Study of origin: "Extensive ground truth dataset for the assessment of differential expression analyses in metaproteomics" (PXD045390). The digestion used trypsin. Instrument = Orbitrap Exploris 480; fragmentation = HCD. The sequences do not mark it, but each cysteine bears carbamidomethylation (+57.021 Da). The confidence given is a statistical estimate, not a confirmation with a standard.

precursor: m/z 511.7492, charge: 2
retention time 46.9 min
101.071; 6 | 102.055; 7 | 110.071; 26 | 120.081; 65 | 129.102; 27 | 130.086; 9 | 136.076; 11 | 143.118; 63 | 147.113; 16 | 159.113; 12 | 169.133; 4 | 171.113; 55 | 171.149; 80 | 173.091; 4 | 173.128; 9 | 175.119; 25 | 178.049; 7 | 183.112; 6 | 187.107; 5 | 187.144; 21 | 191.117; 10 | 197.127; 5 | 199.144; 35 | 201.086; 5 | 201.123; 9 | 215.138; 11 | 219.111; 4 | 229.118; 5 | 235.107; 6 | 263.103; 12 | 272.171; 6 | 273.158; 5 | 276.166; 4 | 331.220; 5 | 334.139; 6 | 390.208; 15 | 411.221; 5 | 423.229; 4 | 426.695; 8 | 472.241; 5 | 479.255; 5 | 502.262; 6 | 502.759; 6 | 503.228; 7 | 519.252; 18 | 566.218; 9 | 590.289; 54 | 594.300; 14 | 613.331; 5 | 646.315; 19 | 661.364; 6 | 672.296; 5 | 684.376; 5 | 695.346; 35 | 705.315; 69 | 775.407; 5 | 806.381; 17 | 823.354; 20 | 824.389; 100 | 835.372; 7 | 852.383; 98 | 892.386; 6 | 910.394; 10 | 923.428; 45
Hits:
1) VAFDAESQR [0.99]
Formula: C43H67N13O16 | Observed mass: 1021.484 Da
Marked peaks:
| m/z | ion |
|---|---|
| 175.119 | y1 |
| 390.208 | y3 |
| 519.252 | y4 |
| 590.289 | y5 |
| 705.315 | y6 |
| 852.383 | y7 |
| 426.695 | y7 2+ |
| 923.428 | y8 |
| 171.113 | b2 |
| 143.118 | a2 |
| 173.091 | internal-AE-CO |
| 191.117 | internal-AF-CO |
| 201.086 | internal-AE |
| 219.111 | internal-AF |
| 235.107 | internal-FD-CO |
| 263.103 | internal-FD |
| 334.139 | internal-AFD |
| 101.071 | immonium Q |
| 102.055 | immonium E |
| 120.081 | immonium F |